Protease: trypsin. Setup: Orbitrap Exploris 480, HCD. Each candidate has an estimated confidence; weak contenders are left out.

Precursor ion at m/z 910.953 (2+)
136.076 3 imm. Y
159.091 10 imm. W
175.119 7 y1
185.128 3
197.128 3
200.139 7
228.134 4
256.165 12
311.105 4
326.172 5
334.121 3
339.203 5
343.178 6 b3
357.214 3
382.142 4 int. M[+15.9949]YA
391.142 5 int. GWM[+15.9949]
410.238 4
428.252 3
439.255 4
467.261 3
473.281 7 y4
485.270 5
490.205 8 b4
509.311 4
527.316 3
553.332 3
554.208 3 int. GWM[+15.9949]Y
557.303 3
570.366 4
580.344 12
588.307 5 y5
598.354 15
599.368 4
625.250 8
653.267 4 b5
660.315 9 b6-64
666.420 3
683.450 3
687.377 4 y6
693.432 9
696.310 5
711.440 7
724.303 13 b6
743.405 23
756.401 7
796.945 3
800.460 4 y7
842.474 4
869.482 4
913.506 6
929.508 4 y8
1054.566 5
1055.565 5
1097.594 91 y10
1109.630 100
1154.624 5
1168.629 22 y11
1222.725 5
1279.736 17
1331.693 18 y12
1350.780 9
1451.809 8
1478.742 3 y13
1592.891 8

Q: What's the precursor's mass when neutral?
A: Taking the proton mass 1.00728 off the m/z and then multiplying by 2 gives 1819.891 Da.

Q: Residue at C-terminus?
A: Arginine, R.

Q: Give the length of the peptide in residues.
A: The peptide has 16 residues.

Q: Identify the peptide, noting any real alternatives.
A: VGWM[+15.9949]YAPAEIVDALNR, 99%
Probable co-eluting peptide: LAALTAGLPVAVPGVSIDR, charge 2, m/z 910.53; its peaks: b2 185.128, b3 256.165, b7 598.354, b8 711.440, y7 743.405, y8 842.474, y9 913.506, y11 1109.630, y13 1279.736, y14 1350.780, y15 1451.809